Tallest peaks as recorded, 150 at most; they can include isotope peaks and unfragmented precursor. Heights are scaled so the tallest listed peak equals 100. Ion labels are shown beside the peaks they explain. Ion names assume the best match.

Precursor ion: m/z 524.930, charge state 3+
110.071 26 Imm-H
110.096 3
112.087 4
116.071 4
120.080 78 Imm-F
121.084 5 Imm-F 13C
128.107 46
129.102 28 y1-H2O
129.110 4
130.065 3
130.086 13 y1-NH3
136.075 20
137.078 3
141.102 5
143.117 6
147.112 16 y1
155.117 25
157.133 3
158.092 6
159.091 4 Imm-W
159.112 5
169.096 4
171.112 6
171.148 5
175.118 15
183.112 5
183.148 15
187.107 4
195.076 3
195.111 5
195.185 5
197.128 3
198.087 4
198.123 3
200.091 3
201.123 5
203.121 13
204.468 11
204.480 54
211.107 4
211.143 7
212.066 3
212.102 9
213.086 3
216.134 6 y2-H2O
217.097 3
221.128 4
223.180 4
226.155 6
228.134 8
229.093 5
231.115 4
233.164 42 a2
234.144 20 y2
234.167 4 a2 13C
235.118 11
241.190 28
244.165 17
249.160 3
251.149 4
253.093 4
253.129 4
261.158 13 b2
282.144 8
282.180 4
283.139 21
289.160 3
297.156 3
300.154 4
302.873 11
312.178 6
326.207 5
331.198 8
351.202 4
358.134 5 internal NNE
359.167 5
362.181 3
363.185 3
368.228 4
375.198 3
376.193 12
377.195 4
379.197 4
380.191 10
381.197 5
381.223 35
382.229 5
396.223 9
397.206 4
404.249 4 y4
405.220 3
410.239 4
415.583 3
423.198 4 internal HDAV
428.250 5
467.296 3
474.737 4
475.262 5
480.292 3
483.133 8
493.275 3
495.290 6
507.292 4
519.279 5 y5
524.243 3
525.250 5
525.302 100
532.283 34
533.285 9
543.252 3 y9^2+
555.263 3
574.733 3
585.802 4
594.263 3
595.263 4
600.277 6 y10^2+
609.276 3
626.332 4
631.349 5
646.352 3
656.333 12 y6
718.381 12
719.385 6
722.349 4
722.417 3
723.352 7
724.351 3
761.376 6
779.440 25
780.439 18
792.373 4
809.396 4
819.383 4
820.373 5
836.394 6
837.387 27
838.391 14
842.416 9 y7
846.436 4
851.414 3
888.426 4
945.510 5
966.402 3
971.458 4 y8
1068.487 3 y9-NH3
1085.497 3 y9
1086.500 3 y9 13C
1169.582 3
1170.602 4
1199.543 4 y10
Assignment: LFINNEWHDAVSK (firm, 99%)
Formula: C72H105N19O21
Theoretical neutral mass: 1571.7732 Da
Cleavages seen: 10 of 12
Source protein: Aldehyde dehydrogenase X, mitochondrial (Aldh1b1, Q9CZS1)
Location: 41-53
Observed mass: 1571.768 Da
Residues whose order the peaks leave open: L1-F2, A10-V11

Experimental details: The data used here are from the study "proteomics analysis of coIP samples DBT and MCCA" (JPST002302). In terms of species, the sample is from Mus musculus. The sample: treatment: anti-DBT antibody pull-down. Digestion protease: trypsin. Mass spectrometer Q Exactive, fragmentation HCD.